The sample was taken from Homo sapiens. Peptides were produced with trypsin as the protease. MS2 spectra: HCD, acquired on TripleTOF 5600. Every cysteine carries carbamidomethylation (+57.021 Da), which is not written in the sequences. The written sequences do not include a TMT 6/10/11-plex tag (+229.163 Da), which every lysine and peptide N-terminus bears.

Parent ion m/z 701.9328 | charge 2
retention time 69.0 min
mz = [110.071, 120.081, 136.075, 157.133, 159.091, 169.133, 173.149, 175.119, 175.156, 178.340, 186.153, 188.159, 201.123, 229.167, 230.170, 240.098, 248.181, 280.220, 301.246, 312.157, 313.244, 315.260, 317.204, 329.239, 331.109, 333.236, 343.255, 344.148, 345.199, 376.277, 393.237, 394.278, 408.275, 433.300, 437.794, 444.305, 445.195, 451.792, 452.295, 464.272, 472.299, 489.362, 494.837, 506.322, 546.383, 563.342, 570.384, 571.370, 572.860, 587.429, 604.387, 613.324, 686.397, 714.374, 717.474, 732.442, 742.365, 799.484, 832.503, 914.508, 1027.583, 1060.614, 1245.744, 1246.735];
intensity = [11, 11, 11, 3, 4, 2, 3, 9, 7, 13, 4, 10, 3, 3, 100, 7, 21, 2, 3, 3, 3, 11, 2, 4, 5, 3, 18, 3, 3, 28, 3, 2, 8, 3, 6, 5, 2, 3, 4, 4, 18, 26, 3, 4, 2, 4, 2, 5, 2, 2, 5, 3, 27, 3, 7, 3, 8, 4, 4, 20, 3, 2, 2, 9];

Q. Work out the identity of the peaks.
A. 230.170 -> tag ion, 376.277 -> y1+, 686.397 -> b4+, 489.362 -> y2+, 914.508 -> b6+, 343.255 -> b1+, 472.299 -> b2+, 315.260 -> a1+, 717.474 -> y4+, 604.387 -> y3+, 444.305 -> a2+, 571.370 -> b3+, 832.503 -> y5+, 799.484 -> b5+, 1027.583 -> b7+, 344.148 -> int(EVD), 1060.614 -> y7+

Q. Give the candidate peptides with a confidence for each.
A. LEVDIDIK
Certainty: 99%